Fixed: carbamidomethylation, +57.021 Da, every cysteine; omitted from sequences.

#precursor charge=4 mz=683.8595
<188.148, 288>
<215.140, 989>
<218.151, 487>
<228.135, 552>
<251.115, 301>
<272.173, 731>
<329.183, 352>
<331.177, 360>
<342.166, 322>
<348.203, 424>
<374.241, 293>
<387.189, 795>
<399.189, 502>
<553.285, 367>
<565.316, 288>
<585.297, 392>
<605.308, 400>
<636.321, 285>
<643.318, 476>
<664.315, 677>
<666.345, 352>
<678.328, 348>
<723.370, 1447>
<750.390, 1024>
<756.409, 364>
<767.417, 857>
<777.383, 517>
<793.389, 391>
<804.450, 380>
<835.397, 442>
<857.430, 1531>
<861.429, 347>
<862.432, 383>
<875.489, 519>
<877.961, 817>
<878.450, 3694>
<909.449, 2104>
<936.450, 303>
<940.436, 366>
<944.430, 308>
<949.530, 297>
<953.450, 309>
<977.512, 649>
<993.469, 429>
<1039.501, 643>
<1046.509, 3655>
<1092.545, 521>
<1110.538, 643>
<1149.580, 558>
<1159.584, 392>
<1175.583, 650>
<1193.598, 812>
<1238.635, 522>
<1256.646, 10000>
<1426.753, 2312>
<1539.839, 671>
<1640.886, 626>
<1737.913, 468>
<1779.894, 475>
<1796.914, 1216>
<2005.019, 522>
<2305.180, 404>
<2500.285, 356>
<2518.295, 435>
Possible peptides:
* TLNVHGQQVDTIGIPIHWGYEGVAK - high, 99%
Chemical formula: C124H190N34O36
Calculated mass: 2731.4082 Da
Intensity explained: 69%
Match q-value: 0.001
Neutral mass: 2731.409 Da
Peaks accounted for:
215.14 → b2
218.15 → y2
228.14 → int(LN)
329.18 → b3
348.20 → int(PIH)
374.24 → y4
387.19 → int(DTIG)
565.32 → b5
605.31 → b6-NH3
666.35 → y6
723.37 → y7
750.39 → b7
861.43 → b8-NH3
862.43 → b8-NH3 M+1
878.45 → b8
909.45 → y8
949.53 → a9
977.51 → b9
1046.51 → y9
1092.55 → b10
1159.58 → y10
1175.58 → b11-H2O
1193.60 → b11
1238.64 → y11-H2O
1256.65 → y11
1426.75 → y13
1539.84 → y14
1640.89 → y15
1737.91 → y16-H2O
2305.18 → y21
2500.29 → y23-H2O
2518.30 → y23

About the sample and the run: Organism(s): Enterobacter cloacae. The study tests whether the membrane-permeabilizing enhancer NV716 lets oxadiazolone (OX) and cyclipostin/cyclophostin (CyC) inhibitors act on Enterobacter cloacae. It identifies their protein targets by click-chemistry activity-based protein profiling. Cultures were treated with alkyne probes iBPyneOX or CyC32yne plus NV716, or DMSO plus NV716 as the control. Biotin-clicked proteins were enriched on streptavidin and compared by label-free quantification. Proteolysis: trypsin. MS/MS acquired on Q Exactive Plus. The peak lists were processed by MaxQuant, which moves fragments of known charge to their 1+ m/z.